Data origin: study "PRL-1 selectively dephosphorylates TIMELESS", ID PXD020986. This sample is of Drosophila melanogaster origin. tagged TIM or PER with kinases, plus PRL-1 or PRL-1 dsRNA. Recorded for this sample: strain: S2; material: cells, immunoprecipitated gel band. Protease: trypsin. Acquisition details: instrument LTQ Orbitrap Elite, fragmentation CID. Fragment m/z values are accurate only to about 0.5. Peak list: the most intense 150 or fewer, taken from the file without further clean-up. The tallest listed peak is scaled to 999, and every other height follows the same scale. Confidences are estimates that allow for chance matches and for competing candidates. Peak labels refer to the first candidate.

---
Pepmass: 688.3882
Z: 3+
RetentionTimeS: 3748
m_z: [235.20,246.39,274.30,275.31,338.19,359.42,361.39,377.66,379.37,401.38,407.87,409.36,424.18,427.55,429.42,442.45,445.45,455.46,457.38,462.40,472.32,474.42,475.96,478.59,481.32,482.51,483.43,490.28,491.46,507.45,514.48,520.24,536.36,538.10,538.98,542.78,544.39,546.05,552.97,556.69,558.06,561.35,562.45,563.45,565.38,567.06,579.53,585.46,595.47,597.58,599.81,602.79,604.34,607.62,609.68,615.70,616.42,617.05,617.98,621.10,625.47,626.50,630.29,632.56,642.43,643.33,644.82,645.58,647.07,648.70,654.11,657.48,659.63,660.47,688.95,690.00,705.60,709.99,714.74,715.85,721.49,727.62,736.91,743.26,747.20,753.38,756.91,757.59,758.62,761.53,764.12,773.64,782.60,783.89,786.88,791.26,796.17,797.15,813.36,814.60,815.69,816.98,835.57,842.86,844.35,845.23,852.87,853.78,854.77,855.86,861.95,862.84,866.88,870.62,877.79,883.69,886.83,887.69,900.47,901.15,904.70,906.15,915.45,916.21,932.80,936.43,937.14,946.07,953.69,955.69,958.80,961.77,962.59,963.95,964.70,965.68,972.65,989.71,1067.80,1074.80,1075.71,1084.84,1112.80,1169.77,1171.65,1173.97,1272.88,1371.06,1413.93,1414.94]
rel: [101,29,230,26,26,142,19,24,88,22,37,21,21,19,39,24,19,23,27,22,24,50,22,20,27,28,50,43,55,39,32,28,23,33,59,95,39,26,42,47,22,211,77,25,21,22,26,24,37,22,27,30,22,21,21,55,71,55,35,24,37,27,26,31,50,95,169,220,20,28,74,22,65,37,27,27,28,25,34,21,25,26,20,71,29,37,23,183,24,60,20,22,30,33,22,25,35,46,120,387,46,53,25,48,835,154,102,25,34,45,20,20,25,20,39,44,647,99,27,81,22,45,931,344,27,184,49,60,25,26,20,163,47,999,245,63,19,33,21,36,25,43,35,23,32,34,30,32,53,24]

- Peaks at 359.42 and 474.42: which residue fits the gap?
  The gap comes to 115.00. The residue that fits is aspartate (D), residue mass 115.03.

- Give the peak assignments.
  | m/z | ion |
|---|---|
| 246.39 | y2 +AR |
| 359.42 | y3 +L |
| 474.42 | y4 +D |
| 561.35 | y5 +S |
| 757.59 | y7 +PV |
| 379.37 | y7^2 |
| 814.60 | y8 +G |
| 961.77 | y9 +F |
| 1272.88 | y12 +VVL |
| 813.36 | y15^2 +VRP |
| 886.83 | y16^2 +F |
| 915.45 | y17^2 +G |
| 963.95 | y18^2 +P |
| 235.20 | b2 +HP |
| 989.71 | b9 |
| 852.87 | b16^2 |
| 274.30 | b3-H2O |
| 844.35 | b16-H2O^2 |
| 936.43 | b18-H2O^2 |
| 542.78 | y15^3 or b10-H2O^2 |
| 562.45 | y5+i |
| 758.62 | y7+i |
| 815.69 | y8+i |
| 962.59 | y9+i |

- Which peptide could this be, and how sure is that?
  HPGFVRPVVLFGPVSDLAR
Certainty: confident

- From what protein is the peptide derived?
  Polychaetoid, isoform O (pyd, A0A0B4K6Y7), residues 854 to 872 (other genes whose proteins hold it: 1).

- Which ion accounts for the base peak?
  That peak, m/z 963.95, is y18^2: the last 18 residues (PGFVRPVVLFGPVSDLAR), charge 2+.

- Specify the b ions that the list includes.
  b2, b9 and b16.